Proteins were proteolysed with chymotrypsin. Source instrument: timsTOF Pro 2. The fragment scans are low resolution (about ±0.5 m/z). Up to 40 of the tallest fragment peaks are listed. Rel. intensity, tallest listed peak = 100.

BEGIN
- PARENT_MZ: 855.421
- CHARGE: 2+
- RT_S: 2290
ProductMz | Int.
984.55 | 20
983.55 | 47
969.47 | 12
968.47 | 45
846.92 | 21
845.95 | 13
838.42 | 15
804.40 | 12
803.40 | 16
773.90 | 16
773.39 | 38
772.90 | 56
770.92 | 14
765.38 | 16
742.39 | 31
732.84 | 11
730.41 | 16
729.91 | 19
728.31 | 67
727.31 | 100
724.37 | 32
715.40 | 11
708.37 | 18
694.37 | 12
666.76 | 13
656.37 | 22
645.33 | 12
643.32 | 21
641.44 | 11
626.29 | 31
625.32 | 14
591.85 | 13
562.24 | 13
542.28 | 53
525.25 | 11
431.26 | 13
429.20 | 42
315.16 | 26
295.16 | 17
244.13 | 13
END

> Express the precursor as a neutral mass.
Computed: 1708.827 Da. Method: (m/z − 1.00728) × 2.

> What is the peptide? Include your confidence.
DQANLTVKLPDGYEF, almost certain, 99%

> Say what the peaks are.
244.13 b2, 295.16 y2, 315.16 b3, 429.20 b4, 525.25 b5-NH3, 542.28 b5, 625.32 b6-H2O, 626.29 b6-NH3, 641.44 y11++, 643.32 b6, 708.37 b13++, 724.37 b7-H2O, 727.31 y6, 742.39 b7, 772.90 b14++, 968.47 y8, 969.47 y8 iso1, 983.55 b9, 984.55 b9 iso1

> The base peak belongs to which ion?
The peak at m/z 727.31 is the ion y6, which here means the last 6 residues (PDGYEF), charge 1+.

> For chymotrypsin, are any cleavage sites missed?
2 found, after L5 and Y13.

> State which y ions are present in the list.
y2, y6, y8 and y11.

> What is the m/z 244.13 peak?
The annotation at m/z 244.13 is b2, which stands for the first 2 residues (DQ), charge 1+.